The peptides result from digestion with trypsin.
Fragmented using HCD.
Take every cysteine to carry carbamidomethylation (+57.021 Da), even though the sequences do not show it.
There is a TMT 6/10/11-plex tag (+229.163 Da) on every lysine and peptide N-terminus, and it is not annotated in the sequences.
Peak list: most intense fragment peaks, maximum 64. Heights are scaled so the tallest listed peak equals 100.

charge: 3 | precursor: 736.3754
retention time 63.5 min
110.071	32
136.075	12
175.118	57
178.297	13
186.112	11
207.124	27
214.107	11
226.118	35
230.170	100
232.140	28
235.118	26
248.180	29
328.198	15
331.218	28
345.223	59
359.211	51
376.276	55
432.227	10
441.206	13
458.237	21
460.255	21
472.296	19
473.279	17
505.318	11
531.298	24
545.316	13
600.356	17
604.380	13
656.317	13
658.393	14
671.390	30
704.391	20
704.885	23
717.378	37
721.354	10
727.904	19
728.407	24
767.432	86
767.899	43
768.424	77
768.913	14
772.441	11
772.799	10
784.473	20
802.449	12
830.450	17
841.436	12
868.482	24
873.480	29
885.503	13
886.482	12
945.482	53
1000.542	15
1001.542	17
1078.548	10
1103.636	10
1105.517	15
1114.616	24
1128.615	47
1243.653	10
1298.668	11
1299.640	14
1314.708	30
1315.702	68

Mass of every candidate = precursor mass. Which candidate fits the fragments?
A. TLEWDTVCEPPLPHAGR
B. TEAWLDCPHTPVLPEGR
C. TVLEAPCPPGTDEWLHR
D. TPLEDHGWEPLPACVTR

B.

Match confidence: very strong, 99%
Ions assigned: imm(H) 110.071; y1 175.118; tag ion 230.170; y2 232.140; b1 331.218; y4-17 441.206; y4 458.237; b2 460.255; b3 531.298; b4 717.378; y7 767.432; b5 830.450; y8 868.482; b6 945.482; b7 1105.517
Looks chimeric with: ELQALSEQLGR (2+), giving y3 345.223; b2 472.296; y4 473.279; b3 600.356; b4 671.390; b5 784.473; y8 873.480; b7 1000.542; y10 1114.616